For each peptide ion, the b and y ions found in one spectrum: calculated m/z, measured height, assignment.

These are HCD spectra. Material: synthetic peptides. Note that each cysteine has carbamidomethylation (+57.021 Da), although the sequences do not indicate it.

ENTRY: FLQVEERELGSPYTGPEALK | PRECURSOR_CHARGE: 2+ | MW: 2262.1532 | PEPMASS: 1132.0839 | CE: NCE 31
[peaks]
- 147.113 : 40 [y1]
- 260.197 : 40 [y2]
- 331.234 : 60 [y3]
- 389.218 : 40 [b3]
- 557.329 : 60 [y5]
- 614.351 : 100 [y6]
- 715.398 : 60 [y7]
- 975.515 : 80 [y9]
- 1002.489 : 40 [b18++]
- 1031.516 : 20 [b8]
- 1062.547 : 20 [y10]
- 1119.568 : 40 [y11]
- 1144.600 : 60 [b9]
- 1201.621 : 40 [b10]
- 1288.653 : 100 [b11]
- 1548.769 : 20 [b13]

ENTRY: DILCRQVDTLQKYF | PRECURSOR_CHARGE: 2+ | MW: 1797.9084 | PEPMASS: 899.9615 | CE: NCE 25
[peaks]
- 166.086 : 5 [y1]
- 229.118 : 5 [b2]
- 329.150 : 5 [y2]
- 457.245 : 21 [y3]
- 571.298 : 5 [y9++]
- 735.890 : 11 [b12++]
- 799.435 : 11 [y6]
- 817.422 : 100 [b13++]
- 842.448 : 21 [y13++]
- 885.461 : 16 [b7]
- 1000.488 : 21 [b8]
- 1101.536 : 11 [b9]
- 1214.620 : 21 [b10]
- 1342.678 : 21 [b11]

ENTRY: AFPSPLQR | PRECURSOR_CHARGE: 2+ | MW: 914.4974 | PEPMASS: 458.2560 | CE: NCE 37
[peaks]
- 175.119 : 16 [y1]
- 219.113 : 6 [b2]
- 257.161 : 31 [y4++]
- 300.677 : 2 [y5++]
- 303.178 : 9 [y2]
- 349.203 : 7 [y6++]
- 416.262 : 12 [y3]
- 513.314 : 100 [y4]
- 600.346 : 53 [y5]
- 697.399 : 75 [y6]

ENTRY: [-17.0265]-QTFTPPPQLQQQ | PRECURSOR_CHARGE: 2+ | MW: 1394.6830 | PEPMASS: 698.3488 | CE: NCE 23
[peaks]
- 147.076 : 12 [y1]
- 275.135 : 11 [y2]
- 360.155 : 6 [b3]
- 403.194 : 4 [y3]
- 461.203 : 47 [b4]
- 516.278 : 2 [y4]
- 741.389 : 5 [y6]
- 838.442 : 13 [y7]
- 935.495 : 100 [y8]
- 993.504 : 4 [b9]
- 1036.542 : 3 [y9]
- 1249.621 : 2 [b11]

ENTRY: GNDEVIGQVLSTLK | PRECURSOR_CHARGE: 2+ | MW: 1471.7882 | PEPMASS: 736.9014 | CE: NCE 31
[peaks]
- 147.113 : 5 [y1]
- 172.072 : 11 [b2]
- 260.197 : 4 [y2]
- 287.099 : 23 [b3]
- 361.245 : 8 [y3]
- 416.141 : 24 [b4]
- 448.277 : 22 [y4]
- 515.210 : 19 [b5]
- 561.361 : 16 [y5]
- 628.294 : 4 [b6]
- 660.429 : 13 [y6]
- 685.315 : 2 [b7]
- 788.488 : 7 [y7]
- 845.509 : 100 [y8]
- 958.593 : 83 [y9]
- 1057.662 : 28 [y10]
- 1186.704 : 7 [y11]
- 1301.731 : 5 [y12]

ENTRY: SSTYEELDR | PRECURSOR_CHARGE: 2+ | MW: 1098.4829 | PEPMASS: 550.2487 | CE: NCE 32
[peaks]
- 175.071 : 17 [b2]
- 175.119 : 25 [y1]
- 276.119 : 5 [b3]
- 290.146 : 10 [y2]
- 403.230 : 21 [y3]
- 412.693 : 10 [y6++]
- 463.217 : 2 [y7++]
- 532.273 : 52 [y4]
- 661.315 : 100 [y5]
- 824.378 : 72 [y6]
- 925.426 : 35 [y7]
- 1012.458 : 3 [y8]

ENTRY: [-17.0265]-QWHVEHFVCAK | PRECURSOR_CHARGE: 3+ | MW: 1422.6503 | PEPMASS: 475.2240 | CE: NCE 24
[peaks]
- 147.113 : 16 [y1]
- 298.119 : 7 [b2]
- 312.662 : 9 [y5++]
- 378.181 : 14 [y3]
- 381.192 : 27 [y6++]
- 400.677 : 66 [b6++]
- 435.178 : 43 [b3]
- 445.713 : 30 [y7++]
- 474.212 : 24 [b7++]
- 477.249 : 43 [y4]
- 495.247 : 100 [y8++]
- 523.746 : 13 [b8++]
- 534.246 : 13 [b4]
- 563.777 : 37 [y9++]
- 603.761 : 35 [b9++]
- 624.317 : 60 [y5]
- 639.280 : 9 [b10++]
- 663.289 : 11 [b5]
- 761.376 : 5 [y6]
- 800.347 : 27 [b6]
- 947.416 : 4 [b7]
- 1046.484 : 7 [b8]

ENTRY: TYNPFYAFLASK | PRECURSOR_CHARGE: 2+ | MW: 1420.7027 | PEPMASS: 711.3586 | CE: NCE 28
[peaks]
- 234.145 : 4 [y2]
- 265.118 : 41 [b2]
- 305.182 : 5 [y3]
- 379.161 : 16 [b3]
- 418.266 : 5 [y4]
- 473.755 : 2 [y8++]
- 522.282 : 30 [y9++]
- 565.334 : 7 [y5]
- 579.303 : 29 [y10++]
- 636.372 : 16 [y6]
- 799.435 : 20 [y7]
- 946.503 : 11 [y8]
- 1043.556 : 100 [y9]
- 1157.599 : 45 [y10]

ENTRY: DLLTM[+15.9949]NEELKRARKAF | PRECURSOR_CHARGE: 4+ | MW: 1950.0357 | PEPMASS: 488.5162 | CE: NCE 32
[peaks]
- 166.086 : 19 [y1]
- 183.113 : 18 [y3++]
- 229.118 : 61 [b2]
- 342.202 : 10 [b3]
- 365.218 : 2 [y3]
- 438.780 : 2 [y7++]
- 443.250 : 3 [b4]
- 454.593 : 3 [y11+++]
- 495.322 : 10 [y8++]
- 503.605 : 21 [y12+++]
- 537.287 : 100 [y13+++]
- 559.843 : 25 [y9++]
- 572.314 : 2 [b14+++]
- 574.982 : 62 [y14+++]
- 592.357 : 1 [y5]
- 612.677 : 8 [y15+++]
- 624.365 : 21 [y10++]
- 681.386 : 94 [y11++]
- 754.904 : 73 [y12++]
- 805.428 : 42 [y13++]

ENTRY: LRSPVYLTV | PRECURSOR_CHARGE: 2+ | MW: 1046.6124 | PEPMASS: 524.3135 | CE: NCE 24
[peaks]
- 118.086 : 9 [y1]
- 219.134 : 81 [y2]
- 270.192 : 2 [b2]
- 332.218 : 6 [y3]
- 358.708 : 9 [b6++]
- 415.250 : 35 [b7++]
- 465.774 : 57 [b8++]
- 495.281 : 3 [y4]
- 553.346 : 20 [b5]
- 716.409 : 46 [b6]
- 829.493 : 100 [b7]
- 930.541 : 17 [b8]

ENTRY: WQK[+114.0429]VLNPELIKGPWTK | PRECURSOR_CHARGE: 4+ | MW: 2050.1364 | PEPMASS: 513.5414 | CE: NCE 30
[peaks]
- 147.113 : 6 [y1]
- 248.160 : 6 [y2]
- 266.150 : 1 [y4++]
- 279.145 : 1 [b3++]
- 294.661 : 3 [y5++]
- 315.145 : 9 [b2]
- 328.679 : 2 [b4++]
- 358.708 : 3 [y6++]
- 390.229 : 30 [y10+++]
- 415.250 : 3 [y7++]
- 428.243 : 2 [y11+++]
- 434.240 : 3 [y3]
- 471.792 : 8 [y8++]
- 531.293 : 5 [y4]
- 536.313 : 9 [y9++]
- 557.283 : 6 [b3]
- 579.673 : 3 [y14+++]
- 584.840 : 100 [y10++]
- 588.314 : 25 [y5]
- 641.861 : 26 [y11++]
- 656.351 : 9 [b4]
- 698.403 : 12 [y12++]
- 716.409 : 15 [y6]
- 747.938 : 4 [y13++]
- 769.436 : 6 [b5]
- 829.493 : 10 [y7]
- 883.478 : 1 [b6]
- 942.577 : 11 [y8]
- 1071.620 : 3 [y9]
- 1168.672 : 4 [y10]

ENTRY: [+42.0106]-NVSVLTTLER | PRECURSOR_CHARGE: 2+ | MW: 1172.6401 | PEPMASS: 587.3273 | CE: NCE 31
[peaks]
- 175.119 : 9 [y1]
- 256.129 : 34 [b2]
- 304.162 : 6 [y2]
- 343.161 : 15 [b3]
- 366.716 : 1 [y6++]
- 417.246 : 8 [y3]
- 442.230 : 10 [b4]
- 509.301 : 2 [y9++]
- 518.293 : 20 [y4]
- 555.314 : 5 [b5]
- 619.341 : 55 [y5]
- 656.361 : 1 [b6]
- 732.425 : 100 [y6]
- 831.493 : 34 [y7]
- 918.525 : 56 [y8]
- 1017.594 : 3 [y9]

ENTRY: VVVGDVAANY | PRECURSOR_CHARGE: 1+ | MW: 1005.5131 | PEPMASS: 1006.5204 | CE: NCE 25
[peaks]
- 182.081 : 1 [y1]
- 199.144 : 15 [b2]
- 296.124 : 9 [y2]
- 298.213 : 11 [b3]
- 355.234 : 3 [b4]
- 367.161 : 6 [y3]
- 438.198 : 9 [y4]
- 470.261 : 100 [b5]
- 537.267 : 11 [y5]
- 569.329 : 88 [b6]
- 640.366 : 91 [b7]
- 652.294 : 2 [y6]
- 709.315 : 20 [y7]
- 711.404 : 88 [b8]
- 808.384 : 42 [y8]
- 825.446 : 52 [b9]
- 907.452 : 2 [y9]

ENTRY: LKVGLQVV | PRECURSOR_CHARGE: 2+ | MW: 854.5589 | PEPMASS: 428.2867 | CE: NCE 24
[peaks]
- 118.086 : 64 [y1]
- 217.155 : 53 [y2]
- 242.186 : 41 [b2]
- 320.213 : 56 [b6++]
- 341.255 : 8 [b3]
- 345.213 : 9 [y3]
- 369.747 : 23 [b7++]
- 458.297 : 2 [y4]
- 511.360 : 9 [b5]
- 515.319 : 2 [y5]
- 614.387 : 30 [y6]
- 639.419 : 100 [b6]
- 738.487 : 71 [b7]
- 742.482 : 17 [y7]